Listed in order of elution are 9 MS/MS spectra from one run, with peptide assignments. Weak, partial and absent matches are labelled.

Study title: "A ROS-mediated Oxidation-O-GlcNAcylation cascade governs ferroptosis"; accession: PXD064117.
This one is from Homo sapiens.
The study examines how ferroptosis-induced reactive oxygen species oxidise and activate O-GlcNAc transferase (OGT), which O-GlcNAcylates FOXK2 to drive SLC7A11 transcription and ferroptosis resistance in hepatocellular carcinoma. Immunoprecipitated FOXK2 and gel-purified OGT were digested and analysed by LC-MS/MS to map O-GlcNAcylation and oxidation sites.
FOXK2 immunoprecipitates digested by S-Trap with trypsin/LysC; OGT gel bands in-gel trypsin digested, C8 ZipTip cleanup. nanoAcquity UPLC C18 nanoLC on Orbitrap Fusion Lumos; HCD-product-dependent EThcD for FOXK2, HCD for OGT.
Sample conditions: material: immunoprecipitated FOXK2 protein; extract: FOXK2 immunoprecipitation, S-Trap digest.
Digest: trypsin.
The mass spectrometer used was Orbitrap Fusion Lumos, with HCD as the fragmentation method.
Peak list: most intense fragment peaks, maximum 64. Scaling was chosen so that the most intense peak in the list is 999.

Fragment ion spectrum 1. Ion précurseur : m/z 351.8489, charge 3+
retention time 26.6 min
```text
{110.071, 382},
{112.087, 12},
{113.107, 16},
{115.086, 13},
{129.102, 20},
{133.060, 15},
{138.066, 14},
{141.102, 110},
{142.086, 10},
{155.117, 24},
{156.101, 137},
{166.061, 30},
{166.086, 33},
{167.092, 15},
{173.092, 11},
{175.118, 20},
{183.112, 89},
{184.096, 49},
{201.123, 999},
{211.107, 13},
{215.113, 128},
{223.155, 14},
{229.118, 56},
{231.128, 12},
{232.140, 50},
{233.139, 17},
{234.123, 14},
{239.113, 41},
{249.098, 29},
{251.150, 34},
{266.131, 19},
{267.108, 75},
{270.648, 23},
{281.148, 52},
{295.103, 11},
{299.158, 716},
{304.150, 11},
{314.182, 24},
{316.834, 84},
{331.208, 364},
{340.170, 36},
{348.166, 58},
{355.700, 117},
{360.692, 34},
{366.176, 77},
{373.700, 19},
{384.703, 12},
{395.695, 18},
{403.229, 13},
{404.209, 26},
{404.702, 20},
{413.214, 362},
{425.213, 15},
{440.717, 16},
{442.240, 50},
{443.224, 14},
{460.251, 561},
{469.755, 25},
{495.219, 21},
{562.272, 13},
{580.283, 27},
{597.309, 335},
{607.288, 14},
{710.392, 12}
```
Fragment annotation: no assignments
Proposed peptide: unidentified

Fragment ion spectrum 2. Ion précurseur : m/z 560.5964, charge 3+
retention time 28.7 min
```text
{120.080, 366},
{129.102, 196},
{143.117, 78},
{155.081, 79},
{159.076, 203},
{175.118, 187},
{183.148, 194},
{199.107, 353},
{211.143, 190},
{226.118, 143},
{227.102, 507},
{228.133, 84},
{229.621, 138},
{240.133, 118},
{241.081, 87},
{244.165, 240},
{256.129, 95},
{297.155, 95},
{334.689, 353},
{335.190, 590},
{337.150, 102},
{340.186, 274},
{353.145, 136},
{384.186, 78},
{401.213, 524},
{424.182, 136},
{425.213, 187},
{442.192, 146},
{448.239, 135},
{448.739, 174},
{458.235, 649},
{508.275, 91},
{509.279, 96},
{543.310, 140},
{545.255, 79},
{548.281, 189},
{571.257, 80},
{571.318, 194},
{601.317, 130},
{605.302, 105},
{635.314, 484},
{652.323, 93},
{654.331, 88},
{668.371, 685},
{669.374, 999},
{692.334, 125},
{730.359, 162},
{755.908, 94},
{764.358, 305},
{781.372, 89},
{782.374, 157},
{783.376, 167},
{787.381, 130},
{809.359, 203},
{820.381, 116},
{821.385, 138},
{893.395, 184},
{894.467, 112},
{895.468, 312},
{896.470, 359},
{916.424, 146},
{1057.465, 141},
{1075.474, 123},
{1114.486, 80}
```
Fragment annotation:
175.118 y1
401.213 y3
548.281 y4
635.314 y5
764.358 y6
893.395 y7
601.317 b5
787.381 b6
916.424 b7
384.186 y3-NH3
1114.486 b9-H2O
120.080 Imm-F
Proposed peptide: KTEELE[Carbamidomethyl]EESFPER
How sure: 35%
Other candidates: KTE[Carbamidomethyl]ELEEESFPER, 20%; KTEE[Carbamidomethyl]LEEESFPER, 20%; none of these, 25%
The site of the modification is ambiguous.

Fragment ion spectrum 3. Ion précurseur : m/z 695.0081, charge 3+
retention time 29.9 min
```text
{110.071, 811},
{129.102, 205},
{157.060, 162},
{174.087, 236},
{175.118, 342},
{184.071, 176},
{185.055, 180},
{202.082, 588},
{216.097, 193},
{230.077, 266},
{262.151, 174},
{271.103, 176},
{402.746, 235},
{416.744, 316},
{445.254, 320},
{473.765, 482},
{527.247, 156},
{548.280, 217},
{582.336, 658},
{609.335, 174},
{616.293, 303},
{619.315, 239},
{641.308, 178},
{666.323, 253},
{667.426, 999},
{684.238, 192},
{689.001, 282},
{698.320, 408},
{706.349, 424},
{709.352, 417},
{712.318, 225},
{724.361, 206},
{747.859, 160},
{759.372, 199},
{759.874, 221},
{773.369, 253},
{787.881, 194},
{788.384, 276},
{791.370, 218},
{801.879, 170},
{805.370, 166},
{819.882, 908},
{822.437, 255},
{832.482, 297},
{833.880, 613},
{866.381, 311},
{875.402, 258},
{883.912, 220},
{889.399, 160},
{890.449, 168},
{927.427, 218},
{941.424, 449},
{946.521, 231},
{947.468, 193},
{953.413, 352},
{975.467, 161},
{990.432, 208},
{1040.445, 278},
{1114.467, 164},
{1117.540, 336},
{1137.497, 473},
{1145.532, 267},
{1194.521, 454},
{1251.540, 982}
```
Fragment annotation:
175.118 y1
548.280 y5
619.315 y6
706.349 y7
866.381 y8
953.413 y9
1040.445 y10
1137.497 y11
1194.521 y12
1251.540 y13
582.336 b5
832.482 b7
416.744 b7(2+)
445.254 b8(2+)
946.521 b9
473.765 b9(2+)
759.372 b15-H2O(2+)
689.001 precursor-H2O(3+)
216.097 internal-TN
110.071 Imm-H
759.874 b15-H2O(2+)+i
Proposed peptide: [Formyl]-RVLGQLHGGPSSC[Carbamidomethyl]SATGTNR
How sure: 75%
Other candidates: none of these, 25%

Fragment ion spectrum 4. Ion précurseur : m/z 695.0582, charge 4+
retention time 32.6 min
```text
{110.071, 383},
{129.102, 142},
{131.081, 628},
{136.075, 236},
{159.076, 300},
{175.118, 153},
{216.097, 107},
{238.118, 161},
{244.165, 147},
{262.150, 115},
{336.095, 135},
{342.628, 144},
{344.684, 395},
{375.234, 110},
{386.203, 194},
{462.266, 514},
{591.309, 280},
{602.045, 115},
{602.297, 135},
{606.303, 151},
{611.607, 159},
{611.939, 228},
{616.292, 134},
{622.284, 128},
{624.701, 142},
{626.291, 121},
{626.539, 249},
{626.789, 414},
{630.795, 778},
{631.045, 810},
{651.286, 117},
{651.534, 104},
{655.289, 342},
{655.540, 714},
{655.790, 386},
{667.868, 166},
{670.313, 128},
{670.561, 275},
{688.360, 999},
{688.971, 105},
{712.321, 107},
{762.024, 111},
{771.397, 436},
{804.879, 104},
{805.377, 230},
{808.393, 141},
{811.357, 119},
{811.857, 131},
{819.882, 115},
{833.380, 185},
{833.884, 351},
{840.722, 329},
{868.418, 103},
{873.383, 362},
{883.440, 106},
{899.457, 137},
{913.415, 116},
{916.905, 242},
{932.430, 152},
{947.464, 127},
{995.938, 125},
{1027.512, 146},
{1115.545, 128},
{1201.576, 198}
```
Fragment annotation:
175.118 y1
262.150 y2
375.234 y3
462.266 y4
591.309 y5
688.360 y6
344.684 y6(2+)
932.430 y18(2+)
873.383 y25(3+)
655.289 y25(4+)
159.076 b2
771.397 y7-H3PO4
386.203 y7-H3PO4(2+)
899.457 y8-H3PO4
1027.512 y10-H3PO4
1201.576 y12-H3PO4
883.440 y18-H3PO4(2+)
238.118 b3-H2O
995.938 b21-H3PO4(2+)
131.081 a2
670.313 precursor-H3PO4(4+)
216.097 internal-SGA
336.095 internal-PAS[Phospho]
110.071 Imm-H
655.540 y25(4+)+i
655.790 y25(4+)+2i
670.561 precursor-H3PO4(4+)+i
Proposed peptide: SAPAS[Phospho]PNHAGVLSAHSSGAQT[Phospho]PESLSR at M+1
How sure: 60%
Other candidates: SAPASPNHAGVLS[Phospho]AHSSGAQT[Phospho]PESLSR at M+1, 20%; none of these, 20%
The site of the modification is ambiguous.

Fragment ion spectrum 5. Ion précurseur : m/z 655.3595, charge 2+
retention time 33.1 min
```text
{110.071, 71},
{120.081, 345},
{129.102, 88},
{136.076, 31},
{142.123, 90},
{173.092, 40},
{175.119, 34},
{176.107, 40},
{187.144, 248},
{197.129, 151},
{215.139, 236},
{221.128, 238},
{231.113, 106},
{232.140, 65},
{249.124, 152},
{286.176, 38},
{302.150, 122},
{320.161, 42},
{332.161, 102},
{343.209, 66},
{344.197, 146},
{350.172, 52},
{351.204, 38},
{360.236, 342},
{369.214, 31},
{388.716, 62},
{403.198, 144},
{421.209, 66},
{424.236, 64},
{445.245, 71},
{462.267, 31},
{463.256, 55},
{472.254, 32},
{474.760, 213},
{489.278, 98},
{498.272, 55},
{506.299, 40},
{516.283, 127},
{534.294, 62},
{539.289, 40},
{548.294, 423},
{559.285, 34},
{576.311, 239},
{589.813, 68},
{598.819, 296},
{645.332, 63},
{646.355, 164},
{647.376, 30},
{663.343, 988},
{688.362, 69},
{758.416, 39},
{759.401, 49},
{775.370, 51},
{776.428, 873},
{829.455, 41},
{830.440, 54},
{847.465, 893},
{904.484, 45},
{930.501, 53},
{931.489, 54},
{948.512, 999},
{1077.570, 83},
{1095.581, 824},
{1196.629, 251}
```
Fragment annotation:
175.119 y1
360.236 y2
489.278 y3
576.311 y4
663.343 y5
776.428 y6
388.716 y6(2+)
847.465 y7
424.236 y7(2+)
948.512 y8
474.760 y8(2+)
1095.581 y9
548.294 y9(2+)
1196.629 y10
598.819 y10(2+)
215.139 b2
463.256 b4
534.294 b5
647.376 b6
343.209 y2-NH3
472.254 y3-NH3
559.285 y4-NH3
645.332 y5-H2O
758.416 y6-H2O
759.401 y6-NH3
829.455 y7-H2O
830.440 y7-NH3
930.501 y8-H2O
931.489 y8-NH3
1077.570 y9-H2O
539.289 y9-H2O(2+)
589.813 y10-H2O(2+)
197.129 b2-H2O
344.197 b3-H2O
445.245 b4-H2O
516.283 b5-H2O
187.144 a2
506.299 a5
646.355 precursor-H2O(2+)
173.092 internal-TA
221.128 internal-TF-CO
231.113 internal-TF-H2O
249.124 internal-TF
286.176 internal-TAL
302.150 internal-FTA-H2O
320.161 internal-FTA
332.161 internal-TFT-H2O
350.172 internal-TFT
421.209 internal-TFTA
120.081 Imm-F
Proposed peptide: ITFTALSSEK[Carbamidomethyl]R
How sure: 65%
Other candidates: none of these, 35%

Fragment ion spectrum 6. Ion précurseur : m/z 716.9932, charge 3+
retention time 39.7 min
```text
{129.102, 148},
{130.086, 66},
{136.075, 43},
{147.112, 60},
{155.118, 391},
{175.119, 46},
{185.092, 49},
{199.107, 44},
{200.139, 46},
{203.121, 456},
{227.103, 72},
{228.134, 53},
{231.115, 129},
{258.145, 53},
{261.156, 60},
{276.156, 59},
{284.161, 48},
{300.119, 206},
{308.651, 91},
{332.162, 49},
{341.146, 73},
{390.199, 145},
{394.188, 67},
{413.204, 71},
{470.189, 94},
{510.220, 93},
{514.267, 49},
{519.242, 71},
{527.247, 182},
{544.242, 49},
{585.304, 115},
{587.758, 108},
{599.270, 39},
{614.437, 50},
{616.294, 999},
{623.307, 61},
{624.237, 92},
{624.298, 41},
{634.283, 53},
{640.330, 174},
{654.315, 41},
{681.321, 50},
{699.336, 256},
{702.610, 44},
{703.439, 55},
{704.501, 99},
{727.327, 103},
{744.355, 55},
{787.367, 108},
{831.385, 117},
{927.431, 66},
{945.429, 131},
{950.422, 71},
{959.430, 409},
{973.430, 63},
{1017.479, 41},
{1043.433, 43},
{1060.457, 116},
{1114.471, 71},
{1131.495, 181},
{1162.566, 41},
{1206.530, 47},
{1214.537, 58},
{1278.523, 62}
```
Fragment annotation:
147.112 y1
276.156 y2
390.199 y3
519.242 y4
616.294 y5
308.651 y5(2+)
744.355 y6
831.385 y7
945.429 y8
1060.457 y9
1131.495 y10
1278.523 y11
959.430 y17(2+)
231.115 b2
1017.479 b9
129.102 y1-H2O
130.086 y1-NH3
258.145 y2-H2O
599.270 y5-NH3
727.327 y6-NH3
1043.433 y9-NH3
1114.471 y10-NH3
1214.537 y11-CH4SO
927.431 y17-CH4SO(2+)
950.422 y17-H2O(2+)
203.121 a2
185.092 internal-PS
199.107 internal-PE-CO
200.139 internal-LN-CO
227.103 internal-PE
228.134 internal-LN
300.119 internal-PSD
332.162 internal-LM[Oxidation]A
341.146 internal-PEN
413.204 internal-PSDL
470.189 internal-PENE
527.247 internal-PSDLN
640.330 internal-PSDLNL
Proposed peptide: VMPSDLNLM[Oxidation]ADNSQPENEK at M+1
How sure: 99%

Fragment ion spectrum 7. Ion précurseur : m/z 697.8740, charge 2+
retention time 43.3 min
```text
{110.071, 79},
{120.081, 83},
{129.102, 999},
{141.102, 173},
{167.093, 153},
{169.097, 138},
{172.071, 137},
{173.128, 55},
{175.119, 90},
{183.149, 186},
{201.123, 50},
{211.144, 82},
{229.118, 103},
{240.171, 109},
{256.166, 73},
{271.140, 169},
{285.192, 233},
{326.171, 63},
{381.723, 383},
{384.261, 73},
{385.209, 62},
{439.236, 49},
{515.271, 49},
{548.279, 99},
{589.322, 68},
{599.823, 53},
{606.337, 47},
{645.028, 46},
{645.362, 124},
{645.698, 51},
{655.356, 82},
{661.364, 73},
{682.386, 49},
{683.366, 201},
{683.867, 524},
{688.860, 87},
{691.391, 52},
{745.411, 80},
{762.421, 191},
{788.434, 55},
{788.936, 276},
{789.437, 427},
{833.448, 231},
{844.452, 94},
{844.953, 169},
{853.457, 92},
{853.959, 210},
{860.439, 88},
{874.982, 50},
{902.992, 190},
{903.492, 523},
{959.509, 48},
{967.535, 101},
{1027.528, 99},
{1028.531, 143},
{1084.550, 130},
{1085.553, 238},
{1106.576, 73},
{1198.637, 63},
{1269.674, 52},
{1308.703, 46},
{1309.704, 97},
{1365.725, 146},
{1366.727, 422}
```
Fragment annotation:
175.119 y1
381.723 y6(2+)
439.236 y7(2+)
172.071 b2
271.140 b3
589.322 y4-NH3
745.411 y6-NH3
860.439 y7-NH3
959.509 y8-NH3
1106.576 y9-NH3
688.860 precursor-NH3(2+)
120.081 Imm-F
Proposed peptide: NGVFVDGVFQRR at M+1
How sure: 90%

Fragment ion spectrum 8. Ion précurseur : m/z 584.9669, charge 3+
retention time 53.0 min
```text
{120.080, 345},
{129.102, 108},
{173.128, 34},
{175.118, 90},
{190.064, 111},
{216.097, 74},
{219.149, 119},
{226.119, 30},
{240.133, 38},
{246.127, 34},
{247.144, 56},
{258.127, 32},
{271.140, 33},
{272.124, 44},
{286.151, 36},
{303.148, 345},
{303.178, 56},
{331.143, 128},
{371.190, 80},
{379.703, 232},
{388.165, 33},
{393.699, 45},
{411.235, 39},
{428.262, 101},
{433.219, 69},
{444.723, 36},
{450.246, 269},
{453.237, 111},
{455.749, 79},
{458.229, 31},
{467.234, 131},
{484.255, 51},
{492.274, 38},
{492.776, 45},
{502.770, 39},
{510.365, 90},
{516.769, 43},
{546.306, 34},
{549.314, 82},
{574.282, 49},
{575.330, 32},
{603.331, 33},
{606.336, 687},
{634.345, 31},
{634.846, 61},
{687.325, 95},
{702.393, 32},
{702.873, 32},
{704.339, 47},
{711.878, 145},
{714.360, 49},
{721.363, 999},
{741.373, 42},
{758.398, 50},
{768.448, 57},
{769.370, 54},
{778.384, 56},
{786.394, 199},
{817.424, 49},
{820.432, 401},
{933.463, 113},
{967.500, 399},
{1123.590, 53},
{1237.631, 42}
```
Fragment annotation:
175.118 y1
303.178 y2
450.246 y3
549.314 y4
606.336 y5
721.363 y6
820.432 y7
967.500 y8
484.255 y8(2+)
1123.590 y10
1237.631 y11
711.878 y13(2+)
331.143 b2
388.165 b3
687.325 b6
786.394 b7
393.699 b7(2+)
933.463 b8
467.234 b8(2+)
516.769 b9(2+)
574.282 b10(2+)
286.151 y2-NH3
433.219 y3-NH3
704.339 y6-NH3
702.873 y13-H2O(2+)
769.370 b7-NH3
458.229 b8-H2O(2+)
190.064 a1
303.148 a2
758.398 a7
219.149 internal-VF-CO
247.144 internal-VF
271.140 internal-NGV
272.124 internal-VDG
371.190 internal-VDGV
120.080 Imm-F
Proposed peptide: [Carbamidomethyl]-C[Carbamidomethyl]LGKNGVFVDGVFQR
How sure: 60%
Other candidates: none of these, 40%

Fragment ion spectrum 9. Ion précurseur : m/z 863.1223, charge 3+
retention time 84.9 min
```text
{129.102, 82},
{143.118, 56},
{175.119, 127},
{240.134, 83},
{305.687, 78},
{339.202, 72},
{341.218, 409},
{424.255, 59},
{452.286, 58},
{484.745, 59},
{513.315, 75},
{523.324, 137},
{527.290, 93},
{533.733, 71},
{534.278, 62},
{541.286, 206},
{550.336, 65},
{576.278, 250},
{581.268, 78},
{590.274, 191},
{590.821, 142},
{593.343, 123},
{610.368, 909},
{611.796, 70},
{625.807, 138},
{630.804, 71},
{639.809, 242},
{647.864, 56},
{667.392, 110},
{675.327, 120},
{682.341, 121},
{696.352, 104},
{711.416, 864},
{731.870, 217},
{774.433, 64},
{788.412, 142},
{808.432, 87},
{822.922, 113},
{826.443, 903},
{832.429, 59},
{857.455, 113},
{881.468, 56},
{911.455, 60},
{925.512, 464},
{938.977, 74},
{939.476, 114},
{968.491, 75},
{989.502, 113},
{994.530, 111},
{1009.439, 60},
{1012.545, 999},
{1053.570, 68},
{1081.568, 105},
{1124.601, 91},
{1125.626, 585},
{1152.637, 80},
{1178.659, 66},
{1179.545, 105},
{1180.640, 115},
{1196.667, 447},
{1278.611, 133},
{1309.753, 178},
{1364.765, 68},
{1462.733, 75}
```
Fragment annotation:
175.119 y1
513.315 y5
610.368 y6
305.687 y6(2+)
711.416 y7
826.443 y8
925.512 y9
1012.545 y10
1125.626 y11
1196.667 y12
1309.753 y13
1009.439 b8
533.733 b9(2+)
1179.545 b10
590.274 b10(2+)
1278.611 b11
639.809 b11(2+)
696.352 b12(2+)
1462.733 b13
731.870 b13(2+)
788.412 b14(2+)
881.468 b16(2+)
938.977 b17(2+)
989.502 b18(2+)
593.343 y6-NH3
808.432 y8-H2O
994.530 y10-H2O
1178.659 y12-H2O
911.455 b8-H3PO4
484.745 b9-H3PO4(2+)
1081.568 b10-H3PO4
541.286 b10-H3PO4(2+)
581.268 b10-H2O(2+)
1180.640 b11-H3PO4
590.821 b11-H3PO4(2+)
630.804 b11-H2O(2+)
1364.765 b13-H3PO4
822.922 b15-H2O(2+)
857.455 precursor-NH3(3+)
240.134 internal-PAA
339.202 internal-PAAV
939.476 b17(2+)+i
Proposed peptide: RIKT[Phospho]EDGEGIVIALSVDTPPAAVR
How sure: 90%